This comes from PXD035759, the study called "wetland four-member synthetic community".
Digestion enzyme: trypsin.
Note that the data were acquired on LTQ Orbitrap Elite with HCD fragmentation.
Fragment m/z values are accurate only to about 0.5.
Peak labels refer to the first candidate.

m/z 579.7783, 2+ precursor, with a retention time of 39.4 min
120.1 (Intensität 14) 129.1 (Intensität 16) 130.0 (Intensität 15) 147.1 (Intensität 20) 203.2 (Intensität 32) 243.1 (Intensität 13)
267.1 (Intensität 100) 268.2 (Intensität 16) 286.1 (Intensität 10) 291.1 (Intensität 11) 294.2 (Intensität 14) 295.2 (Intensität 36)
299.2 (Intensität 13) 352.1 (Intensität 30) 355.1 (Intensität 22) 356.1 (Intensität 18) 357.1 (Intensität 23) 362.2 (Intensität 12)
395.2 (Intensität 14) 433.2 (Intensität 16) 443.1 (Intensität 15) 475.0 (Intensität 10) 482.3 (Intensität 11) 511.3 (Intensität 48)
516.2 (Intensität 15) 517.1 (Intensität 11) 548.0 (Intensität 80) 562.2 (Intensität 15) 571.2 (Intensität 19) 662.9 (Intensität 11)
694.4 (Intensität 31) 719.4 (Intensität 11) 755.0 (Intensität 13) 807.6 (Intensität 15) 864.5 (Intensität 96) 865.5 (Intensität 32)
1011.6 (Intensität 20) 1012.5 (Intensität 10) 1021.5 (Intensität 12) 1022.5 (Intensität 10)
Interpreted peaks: y1 (147.1); y2 (294.2); y3 (395.2); y4 (482.3); y6 (694.4); y7 (807.6); y8 (864.5); y9 (1011.6); b2 (295.2); b3 (352.1); b9 (1012.5); y1-H2O (129.1); b5-H2O (562.2); a2 (267.1)
Proposed sequence: M[+15.9949]FGLDPSTFK
Certainty: high, 99%
Intensity explained: 46%; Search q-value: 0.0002; Protein match: Uncharacterized protein (Ccel_0835, B8I8H9); Location: 52-61